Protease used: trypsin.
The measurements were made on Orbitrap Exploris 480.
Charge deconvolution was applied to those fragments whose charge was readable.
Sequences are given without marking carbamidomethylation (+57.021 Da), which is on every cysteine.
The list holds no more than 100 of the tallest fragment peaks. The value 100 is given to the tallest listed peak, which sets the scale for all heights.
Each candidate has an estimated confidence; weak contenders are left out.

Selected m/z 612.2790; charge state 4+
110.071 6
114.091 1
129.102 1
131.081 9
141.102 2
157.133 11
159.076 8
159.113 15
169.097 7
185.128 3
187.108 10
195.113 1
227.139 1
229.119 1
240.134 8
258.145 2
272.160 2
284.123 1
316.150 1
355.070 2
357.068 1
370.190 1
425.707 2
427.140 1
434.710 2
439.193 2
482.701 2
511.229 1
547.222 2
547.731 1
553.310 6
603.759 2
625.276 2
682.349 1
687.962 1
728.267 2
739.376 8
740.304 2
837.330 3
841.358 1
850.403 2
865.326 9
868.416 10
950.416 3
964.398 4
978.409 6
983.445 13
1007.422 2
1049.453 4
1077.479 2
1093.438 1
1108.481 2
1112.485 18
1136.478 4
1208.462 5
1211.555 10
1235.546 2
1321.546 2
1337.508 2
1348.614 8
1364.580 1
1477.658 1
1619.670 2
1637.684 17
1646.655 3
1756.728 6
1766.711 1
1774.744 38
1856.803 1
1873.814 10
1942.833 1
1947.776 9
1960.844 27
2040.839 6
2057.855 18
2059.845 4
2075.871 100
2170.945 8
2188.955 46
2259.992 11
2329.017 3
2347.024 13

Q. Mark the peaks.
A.
imm(H): 110.071
y1-H2O: 129.102
internal-SA-CO: 131.081
internal-AL-CO: 157.133
internal-SA: 159.076
a2: 159.113
b2-H2O: 169.097
internal-AL: 185.128
b2: 187.108
internal-LN(deam): 229.119
b3-H2O: 240.134
b3: 258.145
internal-SAL: 272.160
internal-LN(deam)S: 316.150
y6²⁺: 370.190
y7-H2O²⁺: 425.707
internal-HCE: 427.140
y7²⁺: 434.710
internal-N(deam)SVH: 439.193
y4: 553.310
y15³⁺: 625.276
y5: 682.349
y6: 739.376
y7-H2O: 850.403
y7: 868.416
y8: 983.445
y9: 1112.485
y10: 1211.555
b11: 1235.546
y11: 1348.614
y12: 1477.658
y13-H2O: 1619.670
y13: 1637.684
y14-H2O: 1756.728
y14: 1774.744
y15: 1873.814
y16-H2O: 1942.833
y16: 1960.844
y17-H2O: 2057.855
y17: 2075.871
y18-H2O: 2170.945
y18: 2188.955
y19: 2259.992
y20-H2O: 2329.017
y20: 2347.024

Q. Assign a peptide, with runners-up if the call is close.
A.
#1 VSALN(deam)SVHCEHVEDEGESRYK [probable, 95%]

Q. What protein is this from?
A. Acetyl-CoA carboxylase 1 (ACACA, Q13085), residues 1761 to 1781.

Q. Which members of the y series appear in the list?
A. y4, y5, y6, y7, y8, y9, y10, y11, y12, y13, y14, y15, y16, y17, y18, y19 and y20.

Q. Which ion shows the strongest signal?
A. Ion y17 is the peak at m/z 2075.871: the last 17 residues (NSVHCEHVEDEGESRYK), charge 1+.

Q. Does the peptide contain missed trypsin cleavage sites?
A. The chain stayed uncut after R19, which makes 1.